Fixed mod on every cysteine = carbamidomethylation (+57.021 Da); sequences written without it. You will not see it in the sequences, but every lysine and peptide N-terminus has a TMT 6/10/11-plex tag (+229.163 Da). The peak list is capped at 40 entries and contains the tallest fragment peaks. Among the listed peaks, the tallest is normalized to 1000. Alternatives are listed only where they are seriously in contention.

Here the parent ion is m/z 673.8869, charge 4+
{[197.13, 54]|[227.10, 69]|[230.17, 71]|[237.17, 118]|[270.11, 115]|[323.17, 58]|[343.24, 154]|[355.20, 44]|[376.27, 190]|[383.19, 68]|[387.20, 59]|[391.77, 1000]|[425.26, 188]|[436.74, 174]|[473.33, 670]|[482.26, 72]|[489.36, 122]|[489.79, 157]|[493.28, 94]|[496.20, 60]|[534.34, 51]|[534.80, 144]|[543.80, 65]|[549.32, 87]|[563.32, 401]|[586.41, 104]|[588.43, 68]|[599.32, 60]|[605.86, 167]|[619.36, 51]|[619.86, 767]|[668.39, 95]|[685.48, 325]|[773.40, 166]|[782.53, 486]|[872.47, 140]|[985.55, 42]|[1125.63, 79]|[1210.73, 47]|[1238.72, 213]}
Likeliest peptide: GTEGAQVITELAPEPGDIVIPK (prob. 0.90)
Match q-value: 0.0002; Order taken from the database: G1-Q6, T9-E14, P15-I18
Interpreted peaks: 473.33 [y2] | 685.48 [y4] | 376.27 [y1] | 773.40 [b6] | 343.24 [y4^2+] | 872.47 [b7] | 237.17 [y2^2+] | 270.11 [internal PGD] | 586.41 [y3] | 482.26 [internal PGDIV] | 230.17 [whole tag] | 383.19 [internal PGDI] | 496.20 [internal PEPGD] | 534.34 [y8^2+] | 985.55 [b8]
Apparently also in the isolation window: KFDEFLPPVIK, charge 3, m/z 674.09; its peaks: 489.36 [y2] | 588.43 [y3] | 782.53 [y5] | 1125.63 [b5] | 1238.72 [b6]

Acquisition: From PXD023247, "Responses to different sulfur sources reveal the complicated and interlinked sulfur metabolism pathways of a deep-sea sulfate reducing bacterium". Source species: Oceanidesulfovibrio marinus. The proteins had been digested by trypsin. Spectra from Q Exactive Plus, fragmentation method HCD.